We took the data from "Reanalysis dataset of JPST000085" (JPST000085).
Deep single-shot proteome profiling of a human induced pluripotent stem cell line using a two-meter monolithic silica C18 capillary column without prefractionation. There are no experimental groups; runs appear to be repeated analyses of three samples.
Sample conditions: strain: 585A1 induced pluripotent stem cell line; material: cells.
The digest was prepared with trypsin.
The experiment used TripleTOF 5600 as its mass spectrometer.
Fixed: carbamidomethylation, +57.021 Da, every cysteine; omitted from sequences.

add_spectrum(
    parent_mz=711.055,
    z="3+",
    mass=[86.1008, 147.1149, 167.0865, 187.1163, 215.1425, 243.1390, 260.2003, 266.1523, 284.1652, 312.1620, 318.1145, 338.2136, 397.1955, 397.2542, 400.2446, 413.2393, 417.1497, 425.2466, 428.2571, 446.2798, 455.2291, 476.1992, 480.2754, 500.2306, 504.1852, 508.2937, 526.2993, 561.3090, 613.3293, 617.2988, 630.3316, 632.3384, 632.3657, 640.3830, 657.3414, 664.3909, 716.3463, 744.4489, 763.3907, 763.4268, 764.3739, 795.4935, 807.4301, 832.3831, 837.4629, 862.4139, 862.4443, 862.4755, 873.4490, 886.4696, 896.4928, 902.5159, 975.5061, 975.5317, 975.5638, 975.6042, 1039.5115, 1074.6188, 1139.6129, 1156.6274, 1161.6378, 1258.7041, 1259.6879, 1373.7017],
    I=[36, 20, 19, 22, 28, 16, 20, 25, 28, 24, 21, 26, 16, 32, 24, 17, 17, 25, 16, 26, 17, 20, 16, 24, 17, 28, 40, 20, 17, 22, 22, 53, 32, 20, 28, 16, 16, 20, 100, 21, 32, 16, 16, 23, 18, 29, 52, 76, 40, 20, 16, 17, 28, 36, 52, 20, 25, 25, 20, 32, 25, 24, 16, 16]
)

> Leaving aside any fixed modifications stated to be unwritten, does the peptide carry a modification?
No modifications to list.

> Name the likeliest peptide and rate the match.
1. ELLSTITDPSVIVMADWLK [confident]

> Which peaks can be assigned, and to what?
{"y1+": 147.1149, "y2+": 260.2003, "y3+": 446.2798, "y4+": 561.3090, "y5+": 632.3384, "y6+": 763.3907, "y7+": 862.4443, "y8+": 975.5317, "y9+": 1074.6188, "y10+": 1161.6378, "y11+": 1258.7041, "y12+": 1373.7017, "b2+": 243.1390, "b8+": 873.4490, "b11+": 1156.6274, "b3-H2O+": 338.2136, "b4-H2O+": 425.2466, "b5-H2O+": 526.2993, "b10-H2O+": 1039.5115, "a2+": 215.1425, "int(PSV-H2O)": 266.1523, "int(PSV)": 284.1652, "int(MAD)": 318.1145}

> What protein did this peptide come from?
Oxysterol-binding protein-related protein 8 (OSBPL8, Q9BZF1), residues 138 to 156.

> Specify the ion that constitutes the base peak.
Identity of m/z 763.3907: y6+ - the last 6 residues (MADWLK), charge 1+.

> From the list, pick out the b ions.
b2, b8 and b11.